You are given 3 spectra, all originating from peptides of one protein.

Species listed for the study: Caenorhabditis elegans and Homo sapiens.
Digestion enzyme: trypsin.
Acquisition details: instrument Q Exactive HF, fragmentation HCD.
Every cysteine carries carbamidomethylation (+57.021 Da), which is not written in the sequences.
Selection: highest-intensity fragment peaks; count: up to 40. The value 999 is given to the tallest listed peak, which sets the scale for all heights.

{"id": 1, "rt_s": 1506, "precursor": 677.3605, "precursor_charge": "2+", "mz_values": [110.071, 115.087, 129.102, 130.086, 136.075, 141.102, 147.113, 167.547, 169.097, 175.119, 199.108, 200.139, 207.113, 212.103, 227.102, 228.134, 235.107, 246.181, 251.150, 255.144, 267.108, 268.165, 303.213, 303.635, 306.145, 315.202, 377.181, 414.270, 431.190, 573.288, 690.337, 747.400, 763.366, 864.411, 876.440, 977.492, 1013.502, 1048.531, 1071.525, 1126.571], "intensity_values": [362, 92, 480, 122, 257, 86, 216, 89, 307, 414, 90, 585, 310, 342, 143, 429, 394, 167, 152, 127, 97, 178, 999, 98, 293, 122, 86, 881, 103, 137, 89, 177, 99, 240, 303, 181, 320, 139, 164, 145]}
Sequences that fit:
1) NILHESEIDKR | almost certain, 99%
Ion assignments: y(2) = 303.213, a(2) = 200.139, b(2) = 228.134, y(1) = 175.119, imm(H) = 110.071, y(8) = 1013.502, y(7) = 876.440, y(6) = 747.400, y(9) = 1126.571
Probable second peptide in the scan: AYAALTDEESRK, charge 2, m/z 677.34; its peaks: y(1) = 147.113, b(2) = 235.107, b(3) = 306.145, b(4) = 377.181, y(8) = 977.492, y(9) = 1048.531

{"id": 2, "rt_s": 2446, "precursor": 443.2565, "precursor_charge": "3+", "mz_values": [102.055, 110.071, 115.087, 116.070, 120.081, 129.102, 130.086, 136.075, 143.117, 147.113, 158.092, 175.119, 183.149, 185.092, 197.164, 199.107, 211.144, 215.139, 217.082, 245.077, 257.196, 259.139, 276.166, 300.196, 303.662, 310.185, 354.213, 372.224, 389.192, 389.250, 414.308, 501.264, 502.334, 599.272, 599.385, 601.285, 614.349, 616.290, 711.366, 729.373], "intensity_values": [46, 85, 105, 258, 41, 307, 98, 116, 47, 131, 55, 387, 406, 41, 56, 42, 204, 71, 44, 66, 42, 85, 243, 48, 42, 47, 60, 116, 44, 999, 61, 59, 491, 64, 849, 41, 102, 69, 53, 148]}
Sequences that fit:
1) KKDELDPLLTR | almost certain, 99%
Ion assignments: y(3) = 389.250, y(5) = 599.385, y(4) = 502.334, PL-CO internal = 183.149, y(1) = 175.119, b(2)(2+) = 129.102, y(2) = 276.166, PL internal = 211.144, b(6) = 729.373, b(3) = 372.224, b(5) = 614.349, y(2)-NH3 = 259.139, LT internal = 215.139, DE internal = 245.077, b(3)-H2O = 354.213, b(4) = 501.264, y(1)-NH3 = 158.092, b(6)-H2O = 711.366, y(5)(2+) = 300.196, imm(E) = 102.055, DE-CO internal = 217.082, b(2) = 257.196

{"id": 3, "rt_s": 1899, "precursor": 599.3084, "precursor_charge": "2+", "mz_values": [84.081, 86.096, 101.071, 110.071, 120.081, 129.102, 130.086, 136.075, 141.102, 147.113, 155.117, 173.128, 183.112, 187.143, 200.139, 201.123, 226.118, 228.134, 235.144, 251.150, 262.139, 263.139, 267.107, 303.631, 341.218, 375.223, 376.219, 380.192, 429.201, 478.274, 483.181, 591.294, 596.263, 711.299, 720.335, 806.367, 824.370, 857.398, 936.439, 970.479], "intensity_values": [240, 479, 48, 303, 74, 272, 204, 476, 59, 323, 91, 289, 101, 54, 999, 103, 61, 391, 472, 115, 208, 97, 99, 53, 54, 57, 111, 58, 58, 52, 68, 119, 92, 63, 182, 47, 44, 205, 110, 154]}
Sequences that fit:
1) NILHESEIDK | almost certain, 99%
Ion assignments: a(2) = 200.139, imm(L/I) = 86.096, b(2) = 228.134, y(1) = 147.113, imm(H) = 110.071, y(1)-H2O = 129.102, imm(K-NH3) = 84.081, y(2) = 262.139, y(7) = 857.398, y(1)-NH3 = 130.086, y(6) = 720.335, y(8) = 970.479, y(5) = 591.294, LH internal = 251.150, HE internal = 267.107, HESE internal = 483.181, y(7)(2+) = 429.201, LHE internal = 380.192, y(3) = 375.223, b(3) = 341.218, b(4) = 478.274, b(7)-NH3 = 806.367

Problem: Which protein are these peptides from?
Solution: Pre-mRNA-splicing factor CWC22 homolog (CWC22, Q9HCG8, Homo sapiens).

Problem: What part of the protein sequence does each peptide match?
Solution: KKDELDPLLTR (118-128), NILHESEIDK (321-330), NILHESEIDKR (321-331).

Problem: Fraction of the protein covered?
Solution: 2% coverage, from 22 of 908 residues.